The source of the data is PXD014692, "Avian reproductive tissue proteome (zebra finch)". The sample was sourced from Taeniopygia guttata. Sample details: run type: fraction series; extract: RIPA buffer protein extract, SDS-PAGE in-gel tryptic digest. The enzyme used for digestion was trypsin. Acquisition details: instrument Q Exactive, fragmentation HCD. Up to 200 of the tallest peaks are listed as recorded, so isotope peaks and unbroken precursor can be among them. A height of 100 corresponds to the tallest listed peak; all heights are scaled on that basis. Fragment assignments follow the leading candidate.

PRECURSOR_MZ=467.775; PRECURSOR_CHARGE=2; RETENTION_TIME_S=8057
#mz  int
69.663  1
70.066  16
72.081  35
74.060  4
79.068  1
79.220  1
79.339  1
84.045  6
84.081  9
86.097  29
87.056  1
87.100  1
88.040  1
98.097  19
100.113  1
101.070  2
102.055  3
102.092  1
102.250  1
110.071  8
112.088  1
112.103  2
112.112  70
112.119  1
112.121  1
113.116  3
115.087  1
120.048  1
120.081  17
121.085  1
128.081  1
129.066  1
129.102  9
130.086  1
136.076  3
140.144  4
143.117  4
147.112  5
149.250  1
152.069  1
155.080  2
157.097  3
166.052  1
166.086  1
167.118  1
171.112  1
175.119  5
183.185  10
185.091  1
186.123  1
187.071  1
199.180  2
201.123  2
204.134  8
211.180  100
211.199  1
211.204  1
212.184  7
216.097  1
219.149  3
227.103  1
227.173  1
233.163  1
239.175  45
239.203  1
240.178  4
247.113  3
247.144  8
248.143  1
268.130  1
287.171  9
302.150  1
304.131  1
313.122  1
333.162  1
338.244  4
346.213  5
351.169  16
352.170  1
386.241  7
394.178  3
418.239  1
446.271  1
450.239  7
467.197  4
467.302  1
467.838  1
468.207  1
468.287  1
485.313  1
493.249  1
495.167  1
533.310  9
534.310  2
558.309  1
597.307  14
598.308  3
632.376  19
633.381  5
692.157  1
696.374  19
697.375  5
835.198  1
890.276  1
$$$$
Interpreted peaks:
- y1, 147.112
- y2, 204.134
- y3, 351.169
- y4, 450.239
- y5, 597.307
- y6, 696.374
- b2, 239.175
- b3, 338.244
- b4, 485.313
- y1-H2O, 129.102
- y1-NH3, 130.086
- y2-H2O, 186.123
- y3-CH4SO, 287.171
- y4-CH4SO, 386.241
- y5-CH4SO, 533.310
- y6-CH4SO, 632.376
- a1, 98.097
- a2, 211.180
- int VF-CO, 219.149
- int VM(ox), 247.113
- int VF, 247.144
- int VM(ox)G, 304.131
- int VFV, 346.213
- int FVM(ox), 394.178
- int VFVM(ox), 493.249
- Imm-V, 72.081
- Imm-K-NH3, 84.081
- Imm-L/I, 86.097
- Imm-F, 120.081
- Imm-L/I isotope, 87.100
- Imm-F isotope, 121.085
- a2 isotope, 212.184
- b2 isotope, 240.178
- y3 isotope, 352.170
- y5-CH4SO isotope, 534.310
- y5 isotope, 598.308
- y6-CH4SO isotope, 633.381
- y6 isotope, 697.375
Sequence: (+26)-VLVFVM(ox)GK
Confidence: more likely than not, 80%
Alternatives: none
Measured neutral mass: 933.535 Da